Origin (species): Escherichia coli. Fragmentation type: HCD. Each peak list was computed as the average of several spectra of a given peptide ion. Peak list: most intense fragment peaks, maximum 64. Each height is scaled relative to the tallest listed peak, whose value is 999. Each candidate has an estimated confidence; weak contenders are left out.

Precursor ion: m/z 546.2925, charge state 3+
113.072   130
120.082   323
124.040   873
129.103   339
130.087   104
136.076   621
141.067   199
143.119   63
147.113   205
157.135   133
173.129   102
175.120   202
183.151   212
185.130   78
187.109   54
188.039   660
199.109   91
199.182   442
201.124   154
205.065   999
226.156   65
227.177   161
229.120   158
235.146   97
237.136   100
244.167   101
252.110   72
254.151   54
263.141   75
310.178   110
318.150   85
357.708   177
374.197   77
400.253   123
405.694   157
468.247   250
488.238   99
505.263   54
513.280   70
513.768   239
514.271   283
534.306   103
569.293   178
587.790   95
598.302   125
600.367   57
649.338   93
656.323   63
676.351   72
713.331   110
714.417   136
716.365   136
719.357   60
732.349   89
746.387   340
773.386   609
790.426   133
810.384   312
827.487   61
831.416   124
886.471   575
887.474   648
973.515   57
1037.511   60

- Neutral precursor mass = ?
  The calculation (m/z − 1.00728) × 3 returns 1635.856 Da.

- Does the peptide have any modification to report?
  Yes, as follows: oxidation on M11.

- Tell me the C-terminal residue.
  Arginine, R.

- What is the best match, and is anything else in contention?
  LIVHHNLPDLM[+15.9949]YR
ID confidence: confident, 99%

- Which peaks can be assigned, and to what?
  Imm-Y 136.076, y1 175.120, a2 199.182, b2 227.177, b6^2 357.708, int VHH 374.197, y6^2 405.694, int VHHN 488.238, y4-CH4SO 534.306, y9^2 587.790, y4 598.302, b5 600.367, y5-CH4SO 649.338, y10^2 656.323, y5 713.331, y6-CH4SO 746.387, y6 810.384, b7 827.487, y8-CH4SO 973.515, y8 1037.511

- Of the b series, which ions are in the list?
  b2, b5, b6 and b7.